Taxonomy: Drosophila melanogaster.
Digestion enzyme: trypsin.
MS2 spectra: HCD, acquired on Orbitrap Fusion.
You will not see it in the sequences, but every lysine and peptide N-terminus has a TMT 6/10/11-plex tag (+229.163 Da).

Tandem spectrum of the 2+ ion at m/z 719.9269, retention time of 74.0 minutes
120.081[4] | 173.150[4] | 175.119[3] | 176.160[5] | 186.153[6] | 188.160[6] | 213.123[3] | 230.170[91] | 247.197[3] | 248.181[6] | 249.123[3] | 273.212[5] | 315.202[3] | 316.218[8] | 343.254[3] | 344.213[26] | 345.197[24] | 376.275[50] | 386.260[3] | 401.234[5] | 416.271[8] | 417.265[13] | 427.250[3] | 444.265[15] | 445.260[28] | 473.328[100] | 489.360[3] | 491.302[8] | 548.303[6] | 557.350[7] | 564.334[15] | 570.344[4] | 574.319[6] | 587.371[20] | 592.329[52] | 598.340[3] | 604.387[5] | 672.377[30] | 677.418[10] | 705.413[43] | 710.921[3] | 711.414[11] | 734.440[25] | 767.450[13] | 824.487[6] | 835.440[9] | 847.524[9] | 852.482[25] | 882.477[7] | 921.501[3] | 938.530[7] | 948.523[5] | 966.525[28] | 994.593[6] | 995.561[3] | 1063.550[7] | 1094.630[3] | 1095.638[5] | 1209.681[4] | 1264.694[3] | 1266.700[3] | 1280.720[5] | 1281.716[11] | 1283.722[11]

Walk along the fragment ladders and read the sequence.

Precursor (2+) at m/z 719.9269: neutral mass 1437.839 Da.

The y series is read from the C-terminus and starts from water plus a proton (19.018):
y1 376.275: +357.257 = K(+229.16)
y2 473.328: +97.053 = P
y3 587.371: +114.043 = N
y4 734.440: +147.069 = F
y5 847.524: +113.084 = L/I
y6 994.593: +147.069 = F
y7 1095.638: +101.045 = T
Last y ion to whole peptide (MH+): 343.21 = N with the terminal +229.16

Beginning at a proton (1.007), read the b ions from the N-terminus:
b1 344.213: +343.206 = N with the terminal +229.16
b2 445.260: +101.047 = T
b3 592.329: +147.069 = F
b4 705.413: +113.084 = L/I
b5 852.482: +147.069 = F
b6 966.525: +114.043 = N
Step from the last b ion to MH+ less water: 454.31 = a gap (could be K(+229.16) + P, in either order)

Calculated mass 1437.839 Da; matched peptide NTFIFNPK. The steps do not tell L from I, so the letters chosen there are not shown by the ladders.

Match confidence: 0.99
Fragment assignments: 120.081 Imm-F, 230.170 cleaved tag, 249.123 TF internal, 316.218 a1, 344.213 b1, 376.275 y1, 417.265 a2, 427.250 b2-H2O, 445.260 b2, 473.328 y2, 564.334 a3, 570.344 y3-NH3, 574.319 b3-H2O, 587.371 y3, 592.329 b3, 677.418 a4, 705.413 b4, 710.921 p-H2O++, 711.414 p-NH3++, 734.440 y4, 824.487 a5, 847.524 y5, 852.482 b5, 938.530 a6, 948.523 b6-H2O, 966.525 b6, 994.593 y6, 1095.638 y7